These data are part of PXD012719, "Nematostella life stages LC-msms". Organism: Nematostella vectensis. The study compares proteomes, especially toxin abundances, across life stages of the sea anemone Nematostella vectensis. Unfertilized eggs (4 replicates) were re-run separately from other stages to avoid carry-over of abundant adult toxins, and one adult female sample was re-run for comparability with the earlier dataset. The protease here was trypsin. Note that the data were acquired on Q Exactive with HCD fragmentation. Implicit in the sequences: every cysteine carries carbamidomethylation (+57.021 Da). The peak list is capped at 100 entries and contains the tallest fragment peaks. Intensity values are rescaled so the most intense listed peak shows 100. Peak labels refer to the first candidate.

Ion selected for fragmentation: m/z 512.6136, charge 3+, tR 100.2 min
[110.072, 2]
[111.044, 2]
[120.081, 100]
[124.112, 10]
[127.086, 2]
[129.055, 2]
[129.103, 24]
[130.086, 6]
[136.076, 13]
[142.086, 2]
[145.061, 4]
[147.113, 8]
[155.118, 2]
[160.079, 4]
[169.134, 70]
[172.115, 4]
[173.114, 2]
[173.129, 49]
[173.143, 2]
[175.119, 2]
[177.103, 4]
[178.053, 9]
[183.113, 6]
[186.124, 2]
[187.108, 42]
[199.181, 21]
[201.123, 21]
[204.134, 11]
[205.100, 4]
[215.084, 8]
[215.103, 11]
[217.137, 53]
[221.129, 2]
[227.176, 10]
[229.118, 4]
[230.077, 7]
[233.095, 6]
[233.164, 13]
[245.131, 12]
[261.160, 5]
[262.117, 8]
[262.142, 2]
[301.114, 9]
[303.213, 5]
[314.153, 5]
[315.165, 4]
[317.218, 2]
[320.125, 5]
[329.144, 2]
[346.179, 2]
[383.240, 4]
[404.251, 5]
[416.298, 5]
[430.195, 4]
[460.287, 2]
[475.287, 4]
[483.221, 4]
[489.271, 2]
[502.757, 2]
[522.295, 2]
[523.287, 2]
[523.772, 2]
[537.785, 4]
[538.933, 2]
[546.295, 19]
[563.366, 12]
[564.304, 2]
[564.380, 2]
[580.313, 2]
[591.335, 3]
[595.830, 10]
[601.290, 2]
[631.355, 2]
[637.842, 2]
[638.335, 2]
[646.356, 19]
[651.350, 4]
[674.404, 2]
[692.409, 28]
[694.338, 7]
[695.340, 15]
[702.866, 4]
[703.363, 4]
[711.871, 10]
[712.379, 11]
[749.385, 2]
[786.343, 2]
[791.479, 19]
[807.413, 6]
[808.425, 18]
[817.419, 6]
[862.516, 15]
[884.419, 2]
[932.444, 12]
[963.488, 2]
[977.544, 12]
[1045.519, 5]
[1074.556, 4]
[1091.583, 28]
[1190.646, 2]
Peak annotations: 147.113 (y1), 303.213 (y2), 416.298 (y3), 563.366 (y4), 692.409 (y5), 791.479 (y6), 862.516 (y7), 977.544 (y8), 489.271 (y8(2+)), 1091.583 (y9), 546.295 (y9(2+)), 1190.646 (y10), 595.830 (y10(2+)), 646.356 (y11(2+)), 711.871 (y12(2+)), 245.131 (b2), 346.179 (b3), 129.103 (y1-H2O), 130.086 (y1-NH3), 674.404 (y5-H2O), 1074.556 (y9-NH3), 537.785 (y9-NH3(2+)), 637.842 (y11-NH3(2+)), 702.866 (y12-H2O(2+)), 703.363 (y12-NH3(2+)), 217.137 (a2), 173.129 (internal TV-CO), 183.113 (internal TV-H2O), 201.123 (internal TV), 205.100 (internal MT-CO), 215.084 (internal MT-H2O), 229.118 (internal VE), 230.077 (internal ND), 233.095 (internal MT), 233.164 (internal FL-CO), 261.160 (internal FL), 301.114 (internal NDA), 315.165 (internal TVN), 329.144 (internal VND), 430.195 (internal TVND), 120.081 (imm. F)
Match: IMTVNDAVEFLRK (0.99)
Modifications: none
Elemental formula: C68H114N18O20S
Intensity explained: 58%
Bond coverage: 12 of 12
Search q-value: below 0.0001
Protein's organism: Nematostella vectensis
Measured neutral mass: 1534.819 Da